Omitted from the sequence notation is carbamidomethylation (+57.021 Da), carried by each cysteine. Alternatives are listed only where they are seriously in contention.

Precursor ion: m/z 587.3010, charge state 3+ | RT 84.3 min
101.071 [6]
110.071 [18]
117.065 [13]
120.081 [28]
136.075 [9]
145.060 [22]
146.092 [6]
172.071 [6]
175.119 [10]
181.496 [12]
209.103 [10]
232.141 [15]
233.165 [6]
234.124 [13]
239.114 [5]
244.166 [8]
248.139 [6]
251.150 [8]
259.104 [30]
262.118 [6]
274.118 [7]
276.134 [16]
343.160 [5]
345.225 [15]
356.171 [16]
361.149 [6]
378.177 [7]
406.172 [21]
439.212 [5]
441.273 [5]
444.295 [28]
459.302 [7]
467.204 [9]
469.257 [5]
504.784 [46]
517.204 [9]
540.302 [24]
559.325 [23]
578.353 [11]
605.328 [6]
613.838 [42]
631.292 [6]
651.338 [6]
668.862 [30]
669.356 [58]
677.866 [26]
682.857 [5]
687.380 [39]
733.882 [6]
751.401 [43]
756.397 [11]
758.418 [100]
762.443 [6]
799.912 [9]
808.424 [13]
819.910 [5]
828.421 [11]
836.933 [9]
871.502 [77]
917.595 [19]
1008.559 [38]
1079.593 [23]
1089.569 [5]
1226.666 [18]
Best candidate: SGNFQFAHLAQDVLGR - 0.99
Chemical formula: C78H118N24O23 | Mass error: +0.6 ppm
Assigned peaks: imm(Q) 101.071; imm(H) 110.071; a2 117.065; imm(F) 120.081; b2 145.060; int(GN) 172.071; y1 175.119; int(AH) 209.103; y2 232.141; int(NF-CO) 234.124; int(FQ-CO) 248.139; int(HL) 251.150; b3 259.104; int(NF) 262.118; int(FQ) 276.134; int(QDV) 343.160; y3 345.225; int(FAH) 356.171; a4 378.177; b4 406.172; y4 444.295; int(FAHL) 469.257; y9 2+ 504.784; b5-NH3 517.204; y10 2+ 540.302; y5 559.325; y11-NH3 2+ 605.328; y11 2+ 613.838; y12-H2O 2+ 668.862; y12 2+ 677.866; y6 687.380; y13 2+ 751.401; y7 758.418; y14-NH3 2+ 799.912; y14 2+ 808.424; y15-NH3 2+ 828.421; y15 2+ 836.933; y8 871.502; y9 1008.559; y10 1079.593; y11 1226.666

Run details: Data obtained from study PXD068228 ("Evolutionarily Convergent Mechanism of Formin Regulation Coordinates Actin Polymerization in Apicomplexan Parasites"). The sample was obtained from Toxoplasma gondii ME49. The sample: strain: ME49; extract: in-gel tryptic digest. The digesting enzyme was trypsin. MS/MS acquired on Orbitrap Eclipse.